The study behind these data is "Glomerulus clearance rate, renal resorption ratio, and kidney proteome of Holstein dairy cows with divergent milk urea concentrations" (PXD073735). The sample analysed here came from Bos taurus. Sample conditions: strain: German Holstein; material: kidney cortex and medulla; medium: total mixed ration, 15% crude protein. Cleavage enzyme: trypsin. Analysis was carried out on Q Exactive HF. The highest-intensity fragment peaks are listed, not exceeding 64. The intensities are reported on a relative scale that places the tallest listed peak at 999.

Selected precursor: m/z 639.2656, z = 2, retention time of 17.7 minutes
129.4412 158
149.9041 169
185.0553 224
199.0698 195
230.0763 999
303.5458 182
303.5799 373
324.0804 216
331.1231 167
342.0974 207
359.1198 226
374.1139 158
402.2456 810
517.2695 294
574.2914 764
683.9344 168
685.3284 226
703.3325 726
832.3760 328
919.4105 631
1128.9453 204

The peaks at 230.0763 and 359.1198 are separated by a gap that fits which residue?
It works out to 129.0435, which fits glutamate (E) (residue mass 129.0426).

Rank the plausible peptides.
DNESEEGN[Deamidated]GGIR (99%)

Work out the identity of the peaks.
b2 230.08, a3 331.12, b3-NH3 342.10, b3 359.12, y4 402.25, y5 517.27, y6 574.29, y7-H2O 685.33, y7 703.33, y8 832.38, y9 919.41

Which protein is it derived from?
Solute carrier family 12 member 1 (SLC12A1, A0AAA9RWL3), residues 847 to 858.

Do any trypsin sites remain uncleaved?
There are none.

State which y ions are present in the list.
y4, y5, y6, y7, y8 and y9.